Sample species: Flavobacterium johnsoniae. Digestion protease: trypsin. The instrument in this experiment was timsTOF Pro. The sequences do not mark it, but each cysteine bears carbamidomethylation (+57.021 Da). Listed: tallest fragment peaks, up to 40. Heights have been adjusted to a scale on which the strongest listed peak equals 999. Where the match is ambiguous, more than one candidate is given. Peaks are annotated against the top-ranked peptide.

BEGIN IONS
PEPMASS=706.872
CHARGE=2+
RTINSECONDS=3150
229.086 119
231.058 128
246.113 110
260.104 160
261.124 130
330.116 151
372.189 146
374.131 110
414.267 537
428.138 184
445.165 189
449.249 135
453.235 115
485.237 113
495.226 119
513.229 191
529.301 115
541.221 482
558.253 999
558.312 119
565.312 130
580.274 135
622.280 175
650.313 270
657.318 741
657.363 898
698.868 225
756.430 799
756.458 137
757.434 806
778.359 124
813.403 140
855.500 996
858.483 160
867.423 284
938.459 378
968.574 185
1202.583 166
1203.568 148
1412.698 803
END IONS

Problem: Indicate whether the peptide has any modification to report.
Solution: Yes. To be listed: deamidation on N11.

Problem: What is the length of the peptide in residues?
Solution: Residue count: 15.

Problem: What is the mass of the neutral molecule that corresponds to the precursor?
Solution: 1411.729 Da, the result of (m/z minus 1.00728) times 2.

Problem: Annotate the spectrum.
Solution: 414.267 (y4) | 529.301 (y5) | 657.363 (y7) | 756.430 (y8) | 855.500 (y9) | 968.574 (y10) | 445.165 (b5) | 558.253 (b6) | 657.318 (b7) | 813.403 (b9) | 428.138 (b5-NH3) | 541.221 (b6-NH3) | 867.423 (b10-NH3) | 246.113 (a3) | 372.189 (internal SGNI)

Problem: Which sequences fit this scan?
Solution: DASGNIVVGAN[Deamidated]GLPK
Posterior probability: 98%
Alternative assignments: none in contention

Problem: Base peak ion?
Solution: m/z: 558.253 | Ion: b6 | Description: the first 6 residues (DASGNI), charge 1+

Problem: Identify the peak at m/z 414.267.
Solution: The peak at m/z 414.267 comes from y4, that is, the last 4 residues (GLPK), charge 1+.